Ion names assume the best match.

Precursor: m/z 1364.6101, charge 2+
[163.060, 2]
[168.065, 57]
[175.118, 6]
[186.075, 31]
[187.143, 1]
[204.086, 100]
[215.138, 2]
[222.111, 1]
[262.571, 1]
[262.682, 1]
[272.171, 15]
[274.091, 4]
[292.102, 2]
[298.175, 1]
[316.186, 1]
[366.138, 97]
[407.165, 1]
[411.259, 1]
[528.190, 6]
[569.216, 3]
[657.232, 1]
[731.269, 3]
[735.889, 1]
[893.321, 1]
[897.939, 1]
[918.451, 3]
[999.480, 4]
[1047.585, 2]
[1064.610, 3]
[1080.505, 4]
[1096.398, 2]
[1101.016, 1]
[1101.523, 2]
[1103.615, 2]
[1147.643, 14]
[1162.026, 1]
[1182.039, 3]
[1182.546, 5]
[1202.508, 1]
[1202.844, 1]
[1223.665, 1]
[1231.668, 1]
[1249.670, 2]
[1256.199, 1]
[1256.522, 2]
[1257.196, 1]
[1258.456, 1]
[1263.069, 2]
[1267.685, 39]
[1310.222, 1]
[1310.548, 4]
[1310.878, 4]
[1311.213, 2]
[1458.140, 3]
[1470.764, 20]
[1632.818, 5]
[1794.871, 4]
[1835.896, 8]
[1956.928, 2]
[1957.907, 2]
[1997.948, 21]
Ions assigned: 175.118 (y1) | 215.138 (b2) | 316.186 (b3) | 298.175 (b3-H2O) | 411.259 (b4-H2O) | 187.143 (a2) | 168.065 (oxonium HexNAc-2H2O) | 186.075 (oxonium HexNAc-H2O) | 204.086 (oxonium HexNAc) | 366.138 (oxonium HexHexNAc) | 528.190 (oxonium Hex2HexNAc) | 735.889 (Y2(2+)) | 897.939 (Y4(2+)) | 1064.610 (Y0) | 1267.685 (Y1) | 1470.764 (Y2) | 1632.818 (Y3) | 1794.871 (Y4) | 1956.928 (Y5)
Best candidate: TLTLFNVTR plus an N-glycan near 1664 Da; its composition is open
Conf.: 90%

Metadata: The peptides result from digestion with trypsin. Fragmentation | HCD.